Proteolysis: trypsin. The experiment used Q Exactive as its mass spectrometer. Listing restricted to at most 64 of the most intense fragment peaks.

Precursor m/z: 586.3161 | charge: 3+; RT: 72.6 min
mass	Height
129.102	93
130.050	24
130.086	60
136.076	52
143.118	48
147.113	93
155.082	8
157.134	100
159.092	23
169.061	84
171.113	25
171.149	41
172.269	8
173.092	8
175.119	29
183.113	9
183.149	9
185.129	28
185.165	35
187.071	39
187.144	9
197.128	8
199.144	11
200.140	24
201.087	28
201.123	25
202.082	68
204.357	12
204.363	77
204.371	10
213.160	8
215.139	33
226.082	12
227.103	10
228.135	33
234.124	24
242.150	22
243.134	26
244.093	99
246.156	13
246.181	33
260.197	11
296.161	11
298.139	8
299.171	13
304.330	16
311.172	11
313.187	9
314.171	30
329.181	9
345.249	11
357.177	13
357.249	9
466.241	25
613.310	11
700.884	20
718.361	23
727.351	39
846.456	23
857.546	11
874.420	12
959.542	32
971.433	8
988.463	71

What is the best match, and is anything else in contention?
1) [+42.0106]-SGGIEALQLKEEDVVK, 0.99

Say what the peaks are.
129.102 [y1-H2O]; 130.050 [b1]; 130.086 [y1-NH3]; 147.113 [y1]; 169.061 [b2-H2O]; 187.071 [b2]; 226.082 [b3-H2O]; 228.135 [internal GGI]; 244.093 [b3]; 246.181 [y2]; 296.161 [internal IEA-H2O]; 313.187 [internal ALQ]; 314.171 [internal IEA]; 329.181 [a4]; 345.249 [y3]; 357.177 [b4]; 700.884 [y12++]; 718.361 [y6]; 846.456 [y7]; 959.542 [y8]

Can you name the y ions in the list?
y1, y2, y3, y6, y7, y8 and y12.

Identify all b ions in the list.
b1, b2, b3 and b4.

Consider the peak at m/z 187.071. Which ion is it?
For m/z 187.071, the assignment is b2: the first 2 residues (SG), charge 1+.

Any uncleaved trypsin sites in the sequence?
Missed cleavages: 1; C-terminal to K10.